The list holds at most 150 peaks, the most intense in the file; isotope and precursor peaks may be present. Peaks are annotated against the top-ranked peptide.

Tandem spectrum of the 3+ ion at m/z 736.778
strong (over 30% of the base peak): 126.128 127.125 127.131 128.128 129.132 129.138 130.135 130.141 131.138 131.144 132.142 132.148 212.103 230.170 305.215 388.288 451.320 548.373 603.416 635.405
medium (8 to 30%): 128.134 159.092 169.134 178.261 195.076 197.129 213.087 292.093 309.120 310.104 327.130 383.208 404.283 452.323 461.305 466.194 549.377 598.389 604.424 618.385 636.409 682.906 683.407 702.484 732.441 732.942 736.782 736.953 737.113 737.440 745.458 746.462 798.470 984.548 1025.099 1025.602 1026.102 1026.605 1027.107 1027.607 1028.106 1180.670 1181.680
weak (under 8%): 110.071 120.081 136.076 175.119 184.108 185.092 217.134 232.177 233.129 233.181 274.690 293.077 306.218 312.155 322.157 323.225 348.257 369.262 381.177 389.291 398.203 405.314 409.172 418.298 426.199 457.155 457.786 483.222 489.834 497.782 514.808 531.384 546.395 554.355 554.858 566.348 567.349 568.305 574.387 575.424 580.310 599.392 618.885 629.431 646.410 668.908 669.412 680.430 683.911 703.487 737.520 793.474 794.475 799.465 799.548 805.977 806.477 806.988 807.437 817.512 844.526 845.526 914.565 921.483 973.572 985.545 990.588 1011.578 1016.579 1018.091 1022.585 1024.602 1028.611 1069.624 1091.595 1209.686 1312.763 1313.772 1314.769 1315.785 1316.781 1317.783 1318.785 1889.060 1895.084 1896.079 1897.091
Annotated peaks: imm F 120.081; reporter 126.128; reporter 127.125; reporter 127.131; reporter 128.128; reporter 128.134; reporter 129.132; reporter 129.138; reporter 130.135; reporter 130.141; reporter 131.138; reporter 131.144; reporter 132.142; reporter 132.148; tag ion 305.215; tag ion+i 306.218; b1^2 369.262; y1 451.320; y1+i 452.323; b3^2 489.834; b4^2 554.355; b4^2+i 554.858; y2 598.389; y2+i 599.392; b5^2 618.385; b5^2+i 618.885; b6^2 682.906; b6^2+i 683.407; b6^2+2i 683.911; b7^2 732.441; b7^2+i 732.942; p^3 736.782; p^3+i 737.113; y3 745.458; y3+i 746.462; b8^2 805.977; b8^2+i 806.477; y4 844.526; y4+i 845.526; y5 973.572
Best candidate: [+304.2071]-K[+304.2071]LQEQEVFFK[+304.2071] (very strong, 99%)
Theoretical neutral mass: 2207.3136 Da
Intensity explained: 57%
Cleavages seen: 8 of 9
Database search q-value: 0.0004
From protein: STE20-like serine/threonine-protein kinase (Slk, O54988)
Taxon: Mus musculus
Residues whose order the peaks leave open: L2-Q3

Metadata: Species of origin: Mus musculus. Conditions of this sample: material: heart. The digest was prepared with trypsin. Precursors were fragmented using HCD; instrument: Orbitrap Fusion Lumos.